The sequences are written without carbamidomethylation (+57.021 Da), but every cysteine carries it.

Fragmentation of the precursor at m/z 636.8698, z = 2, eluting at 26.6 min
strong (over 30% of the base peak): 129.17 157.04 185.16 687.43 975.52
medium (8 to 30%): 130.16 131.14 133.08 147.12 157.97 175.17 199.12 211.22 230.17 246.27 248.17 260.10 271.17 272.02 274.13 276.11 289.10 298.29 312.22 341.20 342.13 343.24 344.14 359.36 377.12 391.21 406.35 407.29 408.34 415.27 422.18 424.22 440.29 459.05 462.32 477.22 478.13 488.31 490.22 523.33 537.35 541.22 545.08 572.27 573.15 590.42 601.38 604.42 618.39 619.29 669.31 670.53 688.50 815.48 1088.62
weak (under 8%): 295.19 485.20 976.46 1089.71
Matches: {"ALLCKPITQTK": 0.99}
Mods: only the fixed ones; Precursor error: -1.6 ppm; Bond coverage: 9 of 10; Protein match: Zinc finger MYM-type protein 4 (ZMYM4, Q5VZL5); Position in protein: 945-955; Protein's organism: Homo sapiens
Peaks accounted for:
mz,ion
129.17,y1-H2O
147.12,y1
157.04,a2
185.16,b2
230.17,y2-H2O
248.17,y2
298.29,b3
440.29,b4-H2O
477.22,y4
478.13,y4 M+1
488.31,y8++
590.42,y5
601.38,y10++
687.43,y6
688.50,y6 M+1
815.48,y7
975.52,y8
976.46,y8 M+1
1088.62,y9
1089.71,y9 M+1

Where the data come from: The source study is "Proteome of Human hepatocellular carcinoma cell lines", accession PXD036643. The sample analysed here came from Homo sapiens. Sample details: run type: fraction series; strain: HCCLM3; material: cultured cells; health: hepatocellular carcinoma; medium: DMEM with 10% fetal bovine serum; extract: whole-cell lysate tryptic peptides, high-pH reversed-phase fractionated; fraction: 5. Enzyme used for proteolysis: trypsin. Acquired on Q Exactive HF with HCD. The fragment scans are low resolution (about ±0.5 m/z).